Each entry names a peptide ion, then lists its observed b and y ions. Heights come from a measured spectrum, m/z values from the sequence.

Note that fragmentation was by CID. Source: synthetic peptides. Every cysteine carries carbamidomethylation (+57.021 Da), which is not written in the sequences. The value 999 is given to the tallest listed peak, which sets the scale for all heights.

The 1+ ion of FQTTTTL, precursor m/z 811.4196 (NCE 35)
pic 233.1496 / 17 y2; pic 276.1343 / 237 b2
pic 334.1973 / 68 y3; pic 377.1819 / 305 b3
pic 435.2449 / 85 y4; pic 478.2296 / 237 b4
pic 536.2926 / 626 y5; pic 579.2773 / 982 b5
pic 680.3250 / 999 b6

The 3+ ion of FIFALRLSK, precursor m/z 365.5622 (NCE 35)
pic 234.1448 / 30 y2; pic 261.1598 / 90 b2
pic 344.2292 / 30 y6(2+); pic 347.2289 / 10 y3
pic 417.7634 / 999 y7(2+); pic 474.3055 / 40 y8(2+)
pic 474.7869 / 40 b8(2+)

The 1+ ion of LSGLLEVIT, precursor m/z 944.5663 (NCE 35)
pic 371.2289 / 10 b4; pic 484.3130 / 50 b5
pic 574.3447 / 10 y5; pic 613.3555 / 120 b6
pic 712.4240 / 889 b7; pic 744.4502 / 20 y7
pic 825.5081 / 999 b8

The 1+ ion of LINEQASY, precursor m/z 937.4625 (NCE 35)
pic 340.1503 / 20 y3; pic 341.2183 / 50 b3
pic 468.2089 / 170 y4; pic 470.2609 / 130 b4
pic 597.2515 / 60 y5; pic 598.3195 / 450 b5
pic 669.3566 / 999 b6; pic 711.2944 / 280 y6
pic 756.3887 / 709 b7; pic 824.3785 / 10 y7

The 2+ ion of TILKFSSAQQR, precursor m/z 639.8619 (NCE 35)
pic 215.1390 / 80 b2; pic 303.1775 / 20 y2
pic 328.2231 / 50 b3; pic 389.2289 / 20 b7(2+)
pic 431.2361 / 40 y3; pic 456.3181 / 50 b4
pic 476.2540 / 290 y8(2+); pic 502.2732 / 70 y4
pic 532.7960 / 629 y9(2+); pic 589.3052 / 140 y5
pic 603.3865 / 180 b5; pic 676.3373 / 519 y6
pic 690.4185 / 50 b6; pic 777.4505 / 20 b7
pic 823.4057 / 999 y7; pic 848.4876 / 20 b8
pic 951.5007 / 180 y8; pic 976.5462 / 20 b9
pic 1064.5847 / 100 y9; pic 1104.6047 / 20 b10

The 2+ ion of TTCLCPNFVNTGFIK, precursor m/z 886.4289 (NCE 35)
pic 363.1333 / 40 b3; pic 464.2867 / 40 y4
pic 476.2173 / 70 b4; pic 565.3344 / 50 y5
pic 568.8086 / 10 y10(2+); pic 636.2480 / 150 b5
pic 648.8239 / 80 y11(2+); pic 679.3774 / 150 y6
pic 705.3659 / 20 y12(2+); pic 733.3008 / 20 b6
pic 778.4457 / 120 y7; pic 785.3812 / 330 y13(2+)
pic 835.9051 / 40 y14(2+); pic 847.3437 / 60 b7
pic 925.5142 / 50 y8; pic 994.4121 / 40 b8
pic 1039.5571 / 30 y9; pic 1093.4805 / 60 b9
pic 1136.6099 / 999 y10; pic 1207.5234 / 20 b10
pic 1296.6405 / 340 y11; pic 1308.5712 / 20 b11
pic 1409.7246 / 70 y12; pic 1512.6610 / 20 b13
pic 1625.7451 / 30 b14

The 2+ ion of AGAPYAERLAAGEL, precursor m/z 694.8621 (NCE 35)
pic 261.1445 / 20 y2; pic 318.1660 / 50 y3
pic 389.2031 / 110 y4; pic 460.2191 / 60 b5
pic 500.7642 / 30 b10(2+); pic 531.2562 / 50 b6
pic 536.2827 / 60 b11(2+); pic 564.7935 / 40 b12(2+)
pic 573.3243 / 40 y6; pic 595.3142 / 999 y11(2+)
pic 629.3148 / 699 b13(2+); pic 630.8328 / 130 y12(2+)
pic 659.3435 / 20 y13(2+); pic 660.2988 / 40 b7
pic 729.4254 / 60 y7; pic 816.3999 / 60 b8
pic 858.4680 / 80 y8; pic 929.4839 / 230 b9
pic 1000.5211 / 420 b10; pic 1071.5582 / 320 b11
pic 1092.5684 / 20 y10; pic 1128.5796 / 60 b12
pic 1189.6212 / 40 y11

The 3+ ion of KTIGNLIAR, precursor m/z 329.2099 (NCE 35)
pic 175.1190 / 60 y1; pic 180.1237 / 110 y3(2+)
pic 200.6314 / 20 b4(2+); pic 236.6657 / 90 y4(2+)
pic 246.1561 / 829 y2; pic 257.6528 / 40 b5(2+)
pic 293.6872 / 30 y5(2+); pic 314.1949 / 460 b6(2+)
pic 322.1979 / 40 y6(2+); pic 343.2340 / 50 b3
pic 359.2401 / 999 y3; pic 370.7369 / 679 b7(2+)
pic 378.7400 / 20 y7(2+); pic 400.2554 / 30 b4
pic 406.2554 / 20 b8(2+); pic 429.2638 / 20 y8(2+)
pic 472.3242 / 70 y4; pic 514.2984 / 330 b5
pic 627.3824 / 340 b6